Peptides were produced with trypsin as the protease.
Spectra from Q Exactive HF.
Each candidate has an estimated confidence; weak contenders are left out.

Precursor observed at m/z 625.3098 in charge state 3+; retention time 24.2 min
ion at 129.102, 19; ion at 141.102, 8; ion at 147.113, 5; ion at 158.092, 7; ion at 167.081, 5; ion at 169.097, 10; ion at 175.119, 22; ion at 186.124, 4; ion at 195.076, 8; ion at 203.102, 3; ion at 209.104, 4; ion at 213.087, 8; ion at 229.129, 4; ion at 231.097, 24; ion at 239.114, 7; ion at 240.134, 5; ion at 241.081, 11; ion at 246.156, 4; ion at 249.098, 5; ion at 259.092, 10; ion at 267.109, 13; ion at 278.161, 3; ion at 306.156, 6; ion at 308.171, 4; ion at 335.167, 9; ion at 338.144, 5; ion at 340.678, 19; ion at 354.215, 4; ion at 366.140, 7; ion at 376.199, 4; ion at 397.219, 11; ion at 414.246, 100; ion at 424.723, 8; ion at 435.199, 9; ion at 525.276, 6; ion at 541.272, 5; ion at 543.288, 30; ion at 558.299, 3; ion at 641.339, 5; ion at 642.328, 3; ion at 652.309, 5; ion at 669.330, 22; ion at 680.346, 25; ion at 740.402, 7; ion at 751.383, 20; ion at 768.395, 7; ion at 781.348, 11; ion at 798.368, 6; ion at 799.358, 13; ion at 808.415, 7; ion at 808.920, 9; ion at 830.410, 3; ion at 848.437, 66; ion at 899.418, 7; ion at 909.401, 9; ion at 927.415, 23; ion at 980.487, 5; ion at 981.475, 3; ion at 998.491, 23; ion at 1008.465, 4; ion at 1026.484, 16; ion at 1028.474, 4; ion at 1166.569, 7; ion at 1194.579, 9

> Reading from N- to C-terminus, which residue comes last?
The residue is arginine (R).

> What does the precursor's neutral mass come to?
Computed: 1872.908 Da. Method: (m/z − 1.00728) × 3.

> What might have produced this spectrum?
EEPARSEQVPAHEPAAR - very high, 99%

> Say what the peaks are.
141.102 -> internal-PA-CO, 158.092 -> y1-NH3, 169.097 -> internal-PA, 175.119 -> y1, 209.104 -> internal-AH, 229.129 -> y2-NH3, 231.097 -> a2, 239.114 -> internal-HE-CO, 240.134 -> internal-PAA, 241.081 -> b2-H2O, 246.156 -> y2, 249.098 -> internal-HE-H2O, 259.092 -> b2, 267.109 -> internal-HE, 306.156 -> internal-PAH, 338.144 -> internal-AHE, 340.678 -> y6++, 376.199 -> y7++, 397.219 -> y4-NH3, 414.246 -> y4, 424.723 -> y8++, 435.199 -> internal-PAHE, 525.276 -> y5-H2O, 541.272 -> internal-PARSE, 543.288 -> y5, 652.309 -> b6-H2O, 669.330 -> internal-PARSEQ, 680.346 -> y6, 751.383 -> y7, 781.348 -> b7-H2O, 799.358 -> b7, 808.415 -> y15++, 808.920 -> y15++ isotope, 848.437 -> y8, 899.418 -> a8, 909.401 -> b8-H2O, 927.415 -> b8, 998.491 -> a9, 1008.465 -> b9-H2O, 1026.484 -> b9, 1194.579 -> b11